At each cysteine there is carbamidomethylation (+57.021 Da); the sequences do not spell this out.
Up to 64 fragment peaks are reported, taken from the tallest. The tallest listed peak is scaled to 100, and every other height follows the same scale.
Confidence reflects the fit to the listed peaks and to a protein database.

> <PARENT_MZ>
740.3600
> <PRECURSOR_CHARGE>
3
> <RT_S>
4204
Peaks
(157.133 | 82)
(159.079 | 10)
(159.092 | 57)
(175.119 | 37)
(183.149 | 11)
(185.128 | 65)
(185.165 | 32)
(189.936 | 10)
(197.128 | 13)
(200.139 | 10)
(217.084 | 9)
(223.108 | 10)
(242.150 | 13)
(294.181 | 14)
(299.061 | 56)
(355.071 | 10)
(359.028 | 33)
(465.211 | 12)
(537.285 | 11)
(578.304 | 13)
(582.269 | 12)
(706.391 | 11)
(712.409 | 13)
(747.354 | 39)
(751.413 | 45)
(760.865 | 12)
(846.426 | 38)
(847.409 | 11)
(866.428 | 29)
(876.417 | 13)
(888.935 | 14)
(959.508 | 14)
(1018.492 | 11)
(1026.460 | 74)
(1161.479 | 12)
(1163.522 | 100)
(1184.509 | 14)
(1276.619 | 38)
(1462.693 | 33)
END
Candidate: LAGGGSGGSIWLHCDTITGFGR
Probability: 99%
Runners-up: none found
Mods: only the fixed ones | Calculated mass: 2218.0589 Da | Share of listed intensity explained: 60% | Cleavages seen: 11 of 21 | Source protein: F5/8 type C domain-containing protein (DPMN_003957, A0A9D4MPW6) | Residues the ladder does not order: L1-A2, G4-S6, G7-I10, T16-I17, T18-G21
Identified fragments: 157.13 a2, 159.09 W immonium, 175.12 y1, 185.13 b2, 217.08 internal DT, 242.15 b3, 537.29 y5, 582.27 y10^2+, 751.41 y7, 866.43 y8, 888.94 y16^2+, 1026.46 y9, 1163.52 y10, 1276.62 y11, 1462.69 y12

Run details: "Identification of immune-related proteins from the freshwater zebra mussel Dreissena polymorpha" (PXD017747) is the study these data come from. organism=Dreissena polymorpha. The protease here was trypsin. Measurements were performed with Q Exactive HF as the instrument.